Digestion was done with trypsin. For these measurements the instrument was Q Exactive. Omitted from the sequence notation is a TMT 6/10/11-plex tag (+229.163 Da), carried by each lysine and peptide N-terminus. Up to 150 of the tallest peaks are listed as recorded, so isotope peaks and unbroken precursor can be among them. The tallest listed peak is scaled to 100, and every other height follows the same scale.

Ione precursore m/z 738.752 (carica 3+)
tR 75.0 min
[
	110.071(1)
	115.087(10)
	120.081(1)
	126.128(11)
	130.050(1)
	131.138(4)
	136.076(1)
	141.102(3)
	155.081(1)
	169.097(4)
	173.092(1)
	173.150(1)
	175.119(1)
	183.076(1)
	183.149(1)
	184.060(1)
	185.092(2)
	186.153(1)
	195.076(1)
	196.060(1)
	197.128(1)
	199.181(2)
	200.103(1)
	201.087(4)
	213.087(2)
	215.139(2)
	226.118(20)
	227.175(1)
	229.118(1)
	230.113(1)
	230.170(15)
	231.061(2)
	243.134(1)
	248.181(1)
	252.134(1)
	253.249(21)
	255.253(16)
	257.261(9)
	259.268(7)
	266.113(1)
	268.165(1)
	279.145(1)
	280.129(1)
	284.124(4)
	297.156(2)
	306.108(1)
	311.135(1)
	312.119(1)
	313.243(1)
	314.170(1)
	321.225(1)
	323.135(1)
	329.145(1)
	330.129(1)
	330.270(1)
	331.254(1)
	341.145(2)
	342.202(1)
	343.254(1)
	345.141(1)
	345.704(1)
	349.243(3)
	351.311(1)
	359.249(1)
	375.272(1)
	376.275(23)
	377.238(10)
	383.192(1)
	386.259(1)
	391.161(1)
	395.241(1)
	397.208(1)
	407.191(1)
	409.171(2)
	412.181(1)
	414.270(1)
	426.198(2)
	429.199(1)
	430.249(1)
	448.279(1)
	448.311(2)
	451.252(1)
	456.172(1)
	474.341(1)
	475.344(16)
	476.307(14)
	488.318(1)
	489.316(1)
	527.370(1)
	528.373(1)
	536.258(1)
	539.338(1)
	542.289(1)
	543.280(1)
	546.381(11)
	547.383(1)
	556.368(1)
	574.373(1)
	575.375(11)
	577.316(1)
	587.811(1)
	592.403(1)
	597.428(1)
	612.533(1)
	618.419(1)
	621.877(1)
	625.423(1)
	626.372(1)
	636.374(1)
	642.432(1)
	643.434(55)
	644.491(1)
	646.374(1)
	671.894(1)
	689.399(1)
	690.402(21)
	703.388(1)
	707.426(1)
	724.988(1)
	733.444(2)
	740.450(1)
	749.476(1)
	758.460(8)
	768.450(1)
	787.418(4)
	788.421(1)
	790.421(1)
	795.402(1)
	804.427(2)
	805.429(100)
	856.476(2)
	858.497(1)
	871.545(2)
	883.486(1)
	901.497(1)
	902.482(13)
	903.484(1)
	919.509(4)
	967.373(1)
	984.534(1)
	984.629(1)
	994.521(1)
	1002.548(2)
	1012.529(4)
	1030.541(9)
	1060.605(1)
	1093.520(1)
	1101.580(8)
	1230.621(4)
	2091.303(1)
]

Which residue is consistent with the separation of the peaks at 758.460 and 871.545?
Subtraction gives 113.085, which matches the residue mass of leucine or isoleucine (L/I) (113.084).

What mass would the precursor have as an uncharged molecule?
Computed: 2213.234 Da. Method: (m/z − 1.00728) × 3.

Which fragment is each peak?
y1 (376.275), y2 (475.344), y3 (546.381), y4 (643.434), y5 (758.460), y6 (871.545), y7 (984.629), y15++ (919.509), b1 (377.238), b2 (476.307), b3 (575.375), b4 (690.402), b5 (805.429), b6 (902.482), b7 (1030.541), b8 (1101.580), b9 (1230.621), y1-NH3 (359.249), y3-H2O (528.373), y4-H2O (625.423), y5-H2O (740.450), b5-H2O (787.418), b7-H2O (1012.529), a1 (349.243), a2 (448.311), a7 (1002.548), int PA-CO (141.102), int PA (169.097), int AE-CO (173.092), int AE-H2O (183.076), int DP-CO (185.092), int LI-CO (199.181), int QA (200.103), int AE (201.087), int DP (213.087), int EL-CO (215.139), int PQ (226.118), int LI (227.175), int ID (229.118), int DD (231.061), int EL (243.134), int PAV (268.165), int DPA (284.124), int PQA (297.156), int QAE-H2O (311.135), int VVD (314.170), int QAE (329.145), int VDD (330.129), int DPQ (341.145), int LID (342.202), int DPAV (383.192), int IDPA (397.208), int DPQA (412.181), int PQAE (426.198), int VVDD (429.199), int DDPQ (456.172), imm(F) (120.081), cleaved tag (230.170), tag reporter (126.128), tag reporter (131.138), y3 13C (547.383), b5-H2O 13C (788.421), b6 13C (903.484)

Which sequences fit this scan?
FVVDDPQAELIDPAVK
ID confidence: 99%

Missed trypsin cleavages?
None.

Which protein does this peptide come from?
NAD-dependent epimerase/dehydratase domain-containing protein (KIW84_043819, A0A9D5APK9, Pisum sativum), residues 92 to 107 (shared; other genes: 2).

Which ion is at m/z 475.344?
m/z 475.344 represents y2, namely the last 2 residues (VK), charge 1+.

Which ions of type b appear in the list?
b1, b2, b3, b4, b5, b6, b7, b8 and b9.